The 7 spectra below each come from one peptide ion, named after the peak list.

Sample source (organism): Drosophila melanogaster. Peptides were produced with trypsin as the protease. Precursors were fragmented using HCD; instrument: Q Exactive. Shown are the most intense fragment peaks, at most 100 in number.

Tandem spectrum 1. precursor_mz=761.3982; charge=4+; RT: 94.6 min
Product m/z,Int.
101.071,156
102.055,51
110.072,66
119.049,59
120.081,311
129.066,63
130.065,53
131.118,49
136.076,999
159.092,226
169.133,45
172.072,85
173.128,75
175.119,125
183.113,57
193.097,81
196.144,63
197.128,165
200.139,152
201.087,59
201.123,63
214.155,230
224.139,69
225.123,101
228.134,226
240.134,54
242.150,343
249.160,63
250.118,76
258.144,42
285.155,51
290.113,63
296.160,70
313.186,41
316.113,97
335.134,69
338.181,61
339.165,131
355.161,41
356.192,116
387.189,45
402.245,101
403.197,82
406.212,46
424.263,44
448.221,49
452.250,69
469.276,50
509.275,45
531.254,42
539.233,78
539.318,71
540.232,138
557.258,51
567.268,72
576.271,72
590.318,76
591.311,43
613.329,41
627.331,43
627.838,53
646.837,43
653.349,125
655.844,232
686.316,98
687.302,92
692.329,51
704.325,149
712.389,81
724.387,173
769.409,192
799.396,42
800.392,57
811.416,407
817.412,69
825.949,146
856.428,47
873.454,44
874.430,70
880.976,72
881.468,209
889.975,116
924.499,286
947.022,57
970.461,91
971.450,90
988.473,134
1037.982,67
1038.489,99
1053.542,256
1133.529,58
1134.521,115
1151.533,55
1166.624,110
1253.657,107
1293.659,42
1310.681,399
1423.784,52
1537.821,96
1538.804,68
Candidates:
* QLAEDFLGNYIQINIGSLELSANHNIR	0.99
Modified residues: none | Monoisotopic mass: 3041.5570 Da | Mass error: +2.2 ppm | Share of listed intensity explained: 77% | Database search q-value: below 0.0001
Annotated peaks: immonium Y at 136.076, y7 at 811.416, y12 at 1310.681, b2 at 242.150, immonium F at 120.081, y8 at 924.499, y9 at 1053.542, y12++ at 655.844, a2 at 214.155, internal-IN at 228.134, y16-NH3++ at 881.468, y14++ at 769.409, y6 at 724.387, a1 at 101.071, internal-IN-CO at 200.139, b6 at 704.325, y15++ at 825.949, b5-NH3 at 540.232, b9 at 988.473, y1 at 175.119, y5 at 653.349, y16++ at 889.975, internal-QIN at 356.192, b10-NH3 at 1134.521, y10 at 1166.624, y11 at 1253.657, b2-NH3 at 225.123, y3 at 402.245, b6-H2O at 686.316, internal-AED at 316.113, y14 at 1537.821, b6-NH3 at 687.302, b9-H2O at 970.461, b9-NH3 at 971.450, internal-GN at 172.072, y13++ at 712.389, internal-SL-CO at 173.128, y16-H2O++ at 880.976, b8 at 874.430, b3-NH3 at 296.160, b2-H2O at 224.139, internal-GNY at 335.134, b7 at 817.412, immonium H at 110.072, internal-SL at 201.123, internal-AE at 201.087, b10-H2O at 1133.529, internal-SL-H2O at 183.113, b10 at 1151.533, internal-IGS-H2O at 240.134, y11++ isotope at 627.838, internal-LGN at 285.155, immonium E at 102.055, b5 at 557.258, internal-IQIN at 469.276, internal-LGNY at 448.221, b8-H2O at 856.428, y7++ at 406.212, internal-GSLE at 387.189, y12-H2O++ at 646.837, y11++ at 627.331, y12-NH3 at 1293.659, internal-IGS at 258.144, b7-H2O at 799.396, b3 at 313.186

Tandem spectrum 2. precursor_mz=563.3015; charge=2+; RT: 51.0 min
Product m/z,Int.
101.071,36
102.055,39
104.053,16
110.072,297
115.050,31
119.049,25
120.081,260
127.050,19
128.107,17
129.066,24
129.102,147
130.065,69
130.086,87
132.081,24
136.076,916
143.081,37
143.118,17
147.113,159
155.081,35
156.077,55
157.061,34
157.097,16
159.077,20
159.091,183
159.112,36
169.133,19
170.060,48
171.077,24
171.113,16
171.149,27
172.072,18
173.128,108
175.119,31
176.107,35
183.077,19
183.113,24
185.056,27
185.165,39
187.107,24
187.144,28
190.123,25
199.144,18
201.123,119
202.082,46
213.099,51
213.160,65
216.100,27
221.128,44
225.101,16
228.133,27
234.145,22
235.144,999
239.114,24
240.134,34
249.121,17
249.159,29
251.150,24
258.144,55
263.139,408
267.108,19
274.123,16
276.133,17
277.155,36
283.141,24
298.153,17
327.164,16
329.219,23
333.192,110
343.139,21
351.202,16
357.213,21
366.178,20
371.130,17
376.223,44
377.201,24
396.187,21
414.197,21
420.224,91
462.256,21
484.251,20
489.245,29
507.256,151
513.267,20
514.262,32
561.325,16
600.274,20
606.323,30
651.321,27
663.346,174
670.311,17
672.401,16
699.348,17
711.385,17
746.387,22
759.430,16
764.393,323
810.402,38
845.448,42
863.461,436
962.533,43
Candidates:
* YVVTGVSSWK	0.99
Modified residues: none | Monoisotopic mass: 1124.5866 Da | Mass error: +1.6 ppm | Share of listed intensity explained: 67% | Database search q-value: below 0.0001 | Taxon: Drosophila melanogaster
Annotated peaks: a2 at 235.144, immonium Y at 136.076, y8 at 863.461, b2 at 263.139, y7 at 764.393, immonium W at 159.091, y6 at 663.346, y1 at 147.113, y4 at 507.256, y1-H2O at 129.102, internal-VT at 201.123, y2 at 333.192, internal-VT-CO at 173.128, y3 at 420.224, y1-NH3 at 130.086, internal-VTG at 258.144, y9 at 962.533, y8-H2O at 845.448, internal-VS-CO at 159.112, internal-VTG-H2O at 240.134, y5 at 606.323, y4-H2O at 489.245, internal-VV-CO at 171.149, internal-VT-H2O at 183.113, internal-VS at 187.107, y7-H2O at 746.387, internal-VVTG at 357.213, internal-TG at 159.077, internal-VV at 199.144, internal-GV at 157.097

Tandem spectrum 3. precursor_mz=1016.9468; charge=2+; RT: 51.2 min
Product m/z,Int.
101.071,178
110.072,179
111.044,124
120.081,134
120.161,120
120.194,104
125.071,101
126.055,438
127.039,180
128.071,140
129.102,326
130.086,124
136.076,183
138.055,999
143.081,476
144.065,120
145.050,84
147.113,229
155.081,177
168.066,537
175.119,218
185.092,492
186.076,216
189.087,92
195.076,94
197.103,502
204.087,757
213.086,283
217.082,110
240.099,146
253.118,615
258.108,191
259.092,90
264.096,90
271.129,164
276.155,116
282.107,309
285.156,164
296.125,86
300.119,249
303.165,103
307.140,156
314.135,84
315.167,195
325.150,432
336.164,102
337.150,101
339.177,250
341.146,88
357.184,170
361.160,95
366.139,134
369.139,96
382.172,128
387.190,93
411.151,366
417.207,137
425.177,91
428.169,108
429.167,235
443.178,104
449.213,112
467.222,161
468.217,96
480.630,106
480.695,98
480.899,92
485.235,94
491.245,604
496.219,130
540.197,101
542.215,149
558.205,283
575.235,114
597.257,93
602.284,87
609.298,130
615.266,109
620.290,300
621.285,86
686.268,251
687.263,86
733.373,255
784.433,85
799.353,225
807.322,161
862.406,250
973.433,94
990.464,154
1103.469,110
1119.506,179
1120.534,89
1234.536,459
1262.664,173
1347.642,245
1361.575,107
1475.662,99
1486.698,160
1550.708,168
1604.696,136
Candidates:
* DPSEEQLDEQELESQEK	0.99
Modified residues: none | Monoisotopic mass: 2031.8757 Da | Mass error: +1.7 ppm | Share of listed intensity explained: 35% | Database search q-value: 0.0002
Annotated peaks: y4 at 491.245, a2 at 185.092, y10 at 1234.536, b4-H2O at 411.151, y1-H2O at 129.102, b3-H2O at 282.107, y5 at 620.290, b5 at 558.205, b2 at 213.086, y6 at 733.373, b6 at 686.268, y7 at 862.406, b3 at 300.119, y11 at 1347.642, b4 at 429.167, y1 at 147.113, b7 at 799.353, y9 at 1119.506, immonium Q at 101.071, y8 at 990.464, y1-NH3 at 130.086, y2 at 276.155, internal-PSEE at 443.178, b5-H2O at 540.197, y12 at 1475.662, b2-H2O at 195.076, y8-NH3 at 973.433, y3-NH3 at 387.190, y5-H2O at 602.284, internal-PSE-H2O at 296.125, internal-PSE at 314.135

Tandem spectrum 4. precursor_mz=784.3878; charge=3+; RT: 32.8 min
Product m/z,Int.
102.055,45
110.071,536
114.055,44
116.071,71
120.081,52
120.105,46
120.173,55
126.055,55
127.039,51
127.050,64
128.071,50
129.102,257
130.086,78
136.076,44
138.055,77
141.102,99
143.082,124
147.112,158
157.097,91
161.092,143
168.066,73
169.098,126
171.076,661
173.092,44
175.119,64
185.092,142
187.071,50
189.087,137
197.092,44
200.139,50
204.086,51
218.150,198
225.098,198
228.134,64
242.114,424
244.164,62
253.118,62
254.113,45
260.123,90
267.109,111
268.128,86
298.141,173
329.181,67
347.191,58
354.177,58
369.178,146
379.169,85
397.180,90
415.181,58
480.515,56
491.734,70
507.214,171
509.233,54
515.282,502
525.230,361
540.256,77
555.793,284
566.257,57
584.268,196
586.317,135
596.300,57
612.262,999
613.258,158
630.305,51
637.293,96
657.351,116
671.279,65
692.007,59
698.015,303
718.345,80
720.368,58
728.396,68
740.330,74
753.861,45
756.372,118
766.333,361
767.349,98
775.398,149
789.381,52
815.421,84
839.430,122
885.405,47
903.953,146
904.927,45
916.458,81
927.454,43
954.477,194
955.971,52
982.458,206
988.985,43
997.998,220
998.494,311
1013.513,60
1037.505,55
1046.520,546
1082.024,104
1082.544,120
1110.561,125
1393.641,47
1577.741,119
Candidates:
* TSAPSTEQGRPEPPTSAAAPAEAK	0.99
Modified residues: none | Monoisotopic mass: 2350.1401 Da | Mass error: +0.6 ppm | Share of listed intensity explained: 48% | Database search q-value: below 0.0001 | Taxon: Drosophila melanogaster
Annotated peaks: b2-H2O at 171.076, y21++ at 1046.520, y5 at 515.282, b3-H2O at 242.114, y20++ isotope at 998.494, y21+++ at 698.015, y12++ at 555.793, y1-H2O at 129.102, y20++ at 997.998, y2 at 218.150, y19++ at 954.477, internal-PAE at 298.141, y1 at 147.112, y16++ at 775.398, y18++ at 903.953, internal-APAE at 369.178, a2 at 161.092, b2 at 189.087, y6 at 586.317, y12 at 1110.561, y17++ at 839.430, y7 at 657.351, y22++ at 1082.024, b3 at 260.123, y9 at 815.421, y10 at 916.458, b14++ at 718.345, y1-NH3 at 130.086, y8 at 728.396, y7++ at 329.181, y11 at 1013.513, internal-PSTE at 415.181, y3 at 347.191, y21-H2O++ at 1037.505, y2-H2O at 200.139, immonium E at 102.055, y20-H2O++ at 988.985

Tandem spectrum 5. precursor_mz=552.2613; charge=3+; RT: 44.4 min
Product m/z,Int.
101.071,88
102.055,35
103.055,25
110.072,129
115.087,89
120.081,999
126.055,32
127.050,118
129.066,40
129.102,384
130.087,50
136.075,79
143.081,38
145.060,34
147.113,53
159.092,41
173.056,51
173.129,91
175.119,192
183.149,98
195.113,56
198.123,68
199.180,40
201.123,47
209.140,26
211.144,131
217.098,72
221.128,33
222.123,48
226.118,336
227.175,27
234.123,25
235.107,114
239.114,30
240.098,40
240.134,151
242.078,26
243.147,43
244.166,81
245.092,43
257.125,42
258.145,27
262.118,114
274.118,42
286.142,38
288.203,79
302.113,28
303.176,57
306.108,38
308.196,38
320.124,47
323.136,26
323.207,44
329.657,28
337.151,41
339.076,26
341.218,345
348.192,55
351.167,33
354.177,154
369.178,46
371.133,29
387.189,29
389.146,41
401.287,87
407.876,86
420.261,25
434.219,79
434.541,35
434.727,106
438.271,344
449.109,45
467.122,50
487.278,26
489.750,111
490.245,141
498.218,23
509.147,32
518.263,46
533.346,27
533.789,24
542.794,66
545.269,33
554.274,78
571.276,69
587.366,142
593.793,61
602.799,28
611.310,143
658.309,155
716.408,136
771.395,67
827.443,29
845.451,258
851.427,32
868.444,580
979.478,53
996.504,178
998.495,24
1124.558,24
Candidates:
* GDFNPQQPLSHMQR	0.99
Modified residues: none | Monoisotopic mass: 1653.7682 Da | Mass error: -3.7 ppm | Share of listed intensity explained: 40% | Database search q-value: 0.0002 | Taxon: Drosophila melanogaster
Annotated peaks: immonium F at 120.081, y7 at 868.444, y1 at 175.119, y8 at 996.504, y5 at 658.309, internal-PQQ at 354.177, y10++ at 611.310, y8-NH3++ at 490.245, immonium H at 110.072, y8-H2O++ at 489.750, y7++ at 434.727, immonium Q at 101.071, y3 at 434.219, y9-NH3++ at 554.274, y4 at 571.276, y6 at 771.395, y2 at 303.176, b2 at 173.056, b3 at 320.124, y4++ at 286.142, a2 at 145.060, y7-NH3 at 851.427, y5++ at 329.657, b3-H2O at 302.113, y10-NH3++ at 602.799, y9 at 1124.558

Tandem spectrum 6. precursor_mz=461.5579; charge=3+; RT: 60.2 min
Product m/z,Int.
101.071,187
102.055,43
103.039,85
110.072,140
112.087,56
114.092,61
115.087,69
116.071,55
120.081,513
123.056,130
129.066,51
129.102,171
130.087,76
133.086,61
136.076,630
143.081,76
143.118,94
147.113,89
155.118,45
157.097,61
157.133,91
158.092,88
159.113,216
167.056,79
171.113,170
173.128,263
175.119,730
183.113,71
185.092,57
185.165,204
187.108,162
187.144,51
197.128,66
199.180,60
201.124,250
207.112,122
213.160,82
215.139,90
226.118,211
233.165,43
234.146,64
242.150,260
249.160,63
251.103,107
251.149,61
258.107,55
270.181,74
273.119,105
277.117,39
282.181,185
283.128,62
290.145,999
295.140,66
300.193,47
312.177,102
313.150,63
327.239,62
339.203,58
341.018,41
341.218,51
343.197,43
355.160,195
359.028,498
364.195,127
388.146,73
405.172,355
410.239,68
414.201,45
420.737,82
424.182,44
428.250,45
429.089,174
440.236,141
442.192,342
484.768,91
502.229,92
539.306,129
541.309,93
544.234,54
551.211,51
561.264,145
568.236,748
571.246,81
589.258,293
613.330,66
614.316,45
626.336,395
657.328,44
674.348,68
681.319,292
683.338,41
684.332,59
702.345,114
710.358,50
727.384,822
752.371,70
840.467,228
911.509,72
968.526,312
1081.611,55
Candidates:
* SPQEFIIYDDR	0.99
Modified residues: none | Monoisotopic mass: 1381.6514 Da | Mass error: +0.3 ppm | Share of listed intensity explained: 44% | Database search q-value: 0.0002 | Taxon: Drosophila melanogaster
Annotated peaks: y2 at 290.145, y4 at 568.236, y1 at 175.119, immonium Y at 136.076, immonium F at 120.081, y3 at 405.172, b4 at 442.192, b5 at 589.258, y5 at 681.319, internal-PQE at 355.160, immonium Q at 101.071, a5 at 561.264, b6 at 702.345, y2-NH3 at 273.119, internal-PQEF at 502.229, y1-NH3 at 158.092, b5-H2O at 571.246, y3-NH3 at 388.146, a6 at 674.348, b3-H2O at 295.140, b3 at 313.150, a2 at 157.097, b6-H2O at 684.332, b2 at 185.092, immonium R-NH3 at 112.087, y4-NH3 at 551.211, a4 at 414.201, b4-H2O at 424.182, immonium E at 102.055

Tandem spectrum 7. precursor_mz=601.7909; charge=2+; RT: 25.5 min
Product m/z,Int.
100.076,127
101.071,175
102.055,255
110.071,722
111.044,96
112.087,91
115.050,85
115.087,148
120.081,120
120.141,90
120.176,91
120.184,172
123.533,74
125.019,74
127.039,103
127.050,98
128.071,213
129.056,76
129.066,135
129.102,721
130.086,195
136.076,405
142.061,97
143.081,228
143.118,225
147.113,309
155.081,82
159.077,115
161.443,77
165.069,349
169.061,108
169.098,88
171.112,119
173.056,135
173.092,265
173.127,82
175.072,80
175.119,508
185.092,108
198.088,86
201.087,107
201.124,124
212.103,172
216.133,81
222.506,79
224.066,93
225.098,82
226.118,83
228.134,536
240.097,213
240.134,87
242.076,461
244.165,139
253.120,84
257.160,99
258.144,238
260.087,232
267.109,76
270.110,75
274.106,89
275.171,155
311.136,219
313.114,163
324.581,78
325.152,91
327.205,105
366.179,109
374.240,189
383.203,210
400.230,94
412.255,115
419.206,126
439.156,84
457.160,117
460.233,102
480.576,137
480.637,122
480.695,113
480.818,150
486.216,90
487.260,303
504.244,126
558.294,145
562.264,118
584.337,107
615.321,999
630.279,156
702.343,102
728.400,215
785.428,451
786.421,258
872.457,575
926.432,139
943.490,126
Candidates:
* DGSASGIGASPQR	0.99
Modified residues: none | Monoisotopic mass: 1201.5687 Da | Mass error: -1.2 ppm | Share of listed intensity explained: 35% | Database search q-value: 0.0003 | Taxon: Drosophila melanogaster
Annotated peaks: y6 at 615.321, y9 at 872.457, internal-GIG at 228.134, y1 at 175.119, b3-H2O at 242.076, y8 at 785.428, y4 at 487.260, internal-SGI at 258.144, b3 at 260.087, y7 at 728.400, y3-NH3 at 383.203, immonium Q at 101.071, b4-H2O at 313.114, y5 at 558.294, b2 at 173.056, y10 at 943.490, b6-H2O at 457.160, y3 at 400.230, immonium R-NH3 at 112.087, internal-SGI-H2O at 240.134